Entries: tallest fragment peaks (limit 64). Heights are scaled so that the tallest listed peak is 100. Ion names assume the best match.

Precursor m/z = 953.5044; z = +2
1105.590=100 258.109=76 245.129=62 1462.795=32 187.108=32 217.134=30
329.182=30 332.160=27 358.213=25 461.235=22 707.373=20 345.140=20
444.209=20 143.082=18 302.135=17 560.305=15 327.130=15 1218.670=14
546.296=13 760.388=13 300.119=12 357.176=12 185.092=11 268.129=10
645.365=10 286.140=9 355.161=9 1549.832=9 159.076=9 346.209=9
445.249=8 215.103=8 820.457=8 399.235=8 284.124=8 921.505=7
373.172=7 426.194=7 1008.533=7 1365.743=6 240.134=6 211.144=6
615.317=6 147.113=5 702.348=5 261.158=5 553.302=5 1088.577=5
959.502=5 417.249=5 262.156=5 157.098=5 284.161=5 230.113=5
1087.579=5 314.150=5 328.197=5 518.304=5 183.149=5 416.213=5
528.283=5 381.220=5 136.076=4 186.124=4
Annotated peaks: 1105.590 (y10), 258.109 (b3), 245.129 (internal PF), 1462.795 (y13), 187.108 (internal VS), 217.134 (internal PF-CO), 329.182 (y3-NH3), 332.160 (internal SPF), 358.213 (internal PFL), 461.235 (y4), 707.373 (y6), 444.209 (b5), 143.082 (b2), 302.135 (internal DVS), 560.305 (y5), 1218.670 (y11), 546.296 (internal PSTLF), 357.176 (b4), 185.092 (internal SP), 645.365 (internal PSTLFV), 286.140 (internal ADV), 1549.832 (y14), 346.209 (y3), 215.103 (internal DV), 820.457 (y7), 284.124 (internal DVS-H2O), 921.505 (y8), 373.172 (internal ADVS), 426.194 (b5-H2O), 1008.533 (y9), 1365.743 (y12), 211.144 (internal LP), 147.113 (y1), 261.158 (internal FL), 553.302 (y10++), 1088.577 (y10-H2O M+1), 157.098 (internal SP-CO), 284.161 (internal VSP), 230.113 (a3), 1087.579 (y10-H2O), 314.150 (internal SPF-H2O), 328.197 (y3-H2O), 183.149 (internal LP-CO), 416.213 (a5)
Putative IDs:
- AADVSPFLPSTLFVDQAK (99%)
Molecular formula: C88H136N20O27; Explained intensity: 82%; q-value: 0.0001; Species: Caenorhabditis elegans; Order not shown by the fragments: Q16-A17

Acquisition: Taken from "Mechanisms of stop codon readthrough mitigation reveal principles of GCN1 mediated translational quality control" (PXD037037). Organisms in this study: Caenorhabditis elegans and Homo sapiens. Digestion was done with trypsin. The instrument was Q Exactive HF, and the fragmentation method was HCD.